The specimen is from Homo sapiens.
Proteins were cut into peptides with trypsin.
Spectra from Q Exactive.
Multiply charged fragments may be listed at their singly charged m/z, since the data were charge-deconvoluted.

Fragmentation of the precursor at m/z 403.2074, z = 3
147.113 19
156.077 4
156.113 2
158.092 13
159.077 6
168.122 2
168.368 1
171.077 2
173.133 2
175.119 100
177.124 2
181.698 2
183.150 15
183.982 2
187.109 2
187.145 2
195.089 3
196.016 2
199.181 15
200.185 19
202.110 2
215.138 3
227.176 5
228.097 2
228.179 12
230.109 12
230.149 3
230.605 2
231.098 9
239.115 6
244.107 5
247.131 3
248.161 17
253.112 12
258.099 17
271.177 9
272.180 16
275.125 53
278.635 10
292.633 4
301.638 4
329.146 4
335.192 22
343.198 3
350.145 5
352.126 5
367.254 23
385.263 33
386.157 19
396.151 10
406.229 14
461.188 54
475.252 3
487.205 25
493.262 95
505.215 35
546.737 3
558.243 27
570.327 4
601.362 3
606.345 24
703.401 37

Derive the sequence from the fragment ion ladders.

At charge 3+, a precursor m/z of 403.2074 gives a neutral mass of 1206.600 Da.

We read the y series from the C-terminus, starting from water plus a proton (19.018):
y1 147.113: +128.095 = K
y2 248.161: +101.048 = T
y3 335.192: +87.031 = S
y4 406.229: +71.037 = A
y5 493.262: +87.033 = S
y6 606.345: +113.083 = L/I
y7 703.401: +97.056 = P
MH+ minus the last y ion: 504.21 = residues left unassigned

b ladder (N-terminus first), start = proton (1.007):
b2 275.125: +274.118 = a mass that would fit H + H
b4 505.215: +230.090 = possibly E + T, or M + V (order not shown)

What the steps support is [274.118][230.090]PLSASTK; they leave the rest open. L stands for leucine or isoleucine, which have the same mass.

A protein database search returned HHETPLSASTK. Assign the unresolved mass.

HH weighs 274.118, for the gap of 274.118.
ET weighs 230.090, for the gap of 230.090.
Whole peptide: calculated 1206.599 Da, measured 1206.600.

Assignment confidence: 99%
Ion assignments: {"y1": 147.113, "SA internal": 159.077, "y2-H2O": 230.149, "ET internal": 231.098, "b4-H2O^2": 244.107, "y5^2": 247.131, "y2": 248.161, "b4^2": 253.112, "b2": 275.125, "b5-H2O^2": 292.633, "b5^2": 301.638, "y3": 335.192, "y7-H2O^2": 343.198, "b3-H2O": 386.157, "y4": 406.229, "y5-H2O": 475.252, "b4-H2O": 487.205, "y5": 493.262, "b4": 505.215, "y6": 606.345, "y7": 703.401}